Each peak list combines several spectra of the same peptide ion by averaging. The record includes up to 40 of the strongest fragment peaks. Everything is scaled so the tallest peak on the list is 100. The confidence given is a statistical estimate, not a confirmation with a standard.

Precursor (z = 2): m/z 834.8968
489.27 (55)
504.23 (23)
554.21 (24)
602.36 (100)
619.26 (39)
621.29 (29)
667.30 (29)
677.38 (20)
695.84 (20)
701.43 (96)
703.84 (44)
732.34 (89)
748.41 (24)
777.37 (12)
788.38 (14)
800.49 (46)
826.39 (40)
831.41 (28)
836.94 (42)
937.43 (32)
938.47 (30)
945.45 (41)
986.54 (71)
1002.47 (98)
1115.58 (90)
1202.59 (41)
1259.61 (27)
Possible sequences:
  DFFGSLGNVLDEAER (99%)
Modified residues: none
Theoretical neutral mass: 1667.7791 Da
Annotated peaks: 504.23 y(4); 619.26 y(5); 732.34 y(6); 831.41 y(7); 945.45 y(8); 1002.47 y(9); 1202.59 y(11); 1259.61 y(12); 703.84 y(13)^2; 777.37 y(14)^2; 554.21 b(5); 667.30 b(6); 937.43 b(9); 621.29 y(12)-H2O^2

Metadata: The sample under study is from Zea mays. Precursors were fragmented using CID.